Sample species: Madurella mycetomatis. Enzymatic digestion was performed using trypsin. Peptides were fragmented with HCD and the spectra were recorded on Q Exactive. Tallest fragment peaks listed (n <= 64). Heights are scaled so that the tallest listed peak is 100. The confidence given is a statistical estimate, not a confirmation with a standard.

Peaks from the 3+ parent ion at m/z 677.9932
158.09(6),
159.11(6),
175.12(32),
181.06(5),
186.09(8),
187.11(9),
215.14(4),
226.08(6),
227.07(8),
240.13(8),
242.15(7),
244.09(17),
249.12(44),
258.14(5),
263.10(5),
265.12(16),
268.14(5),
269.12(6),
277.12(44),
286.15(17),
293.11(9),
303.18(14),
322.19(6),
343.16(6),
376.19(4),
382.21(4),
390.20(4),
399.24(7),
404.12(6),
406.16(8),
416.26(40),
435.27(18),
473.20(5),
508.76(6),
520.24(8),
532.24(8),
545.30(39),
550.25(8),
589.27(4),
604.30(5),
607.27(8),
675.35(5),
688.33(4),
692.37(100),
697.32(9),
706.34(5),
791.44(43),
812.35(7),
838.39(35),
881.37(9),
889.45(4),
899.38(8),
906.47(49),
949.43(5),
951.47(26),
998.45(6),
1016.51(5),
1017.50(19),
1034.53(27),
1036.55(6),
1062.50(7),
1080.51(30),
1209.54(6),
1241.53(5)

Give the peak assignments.
175.12 = y1, 303.18 = y2, 416.26 = y3, 545.30 = y4, 692.37 = y5, 791.44 = y6, 906.47 = y7, 1034.53 = y8, 293.11 = b2, 550.25 = b4, 697.32 = b5, 812.35 = b6, 899.38 = b7, 998.45 = b8, 1241.53 = b10, 158.09 = y1-NH3, 286.15 = y2-NH3, 399.24 = y3-NH3, 675.35 = y5-NH3, 889.45 = y7-NH3, 1016.51 = y8-H2O, 1017.50 = y8-NH3, 508.76 = y8-H2O(2+), 532.24 = b4-H2O, 881.37 = b7-H2O, 265.12 = a2, 159.11 = int SV-CO, 187.11 = int SV, 240.13 = int EK-H2O, 242.15 = int LQ, 244.09 = int QD, 258.14 = int EK, 263.10 = int FD, 343.16 = int VQD, 376.19 = int VFE, 390.20 = int FEL, 520.24 = int KEFD

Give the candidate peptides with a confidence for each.
#1 YEKEFDSVQDVFELQR - 99%
Likely interfering peptide: FEELC[+57.0215]QDLFR/2 at m/z 678.82, with 277.12 = b2, 322.19 = y2, 406.16 = b3, 435.27 = y3, 838.39 = y6, 951.47 = y7, 1080.51 = y8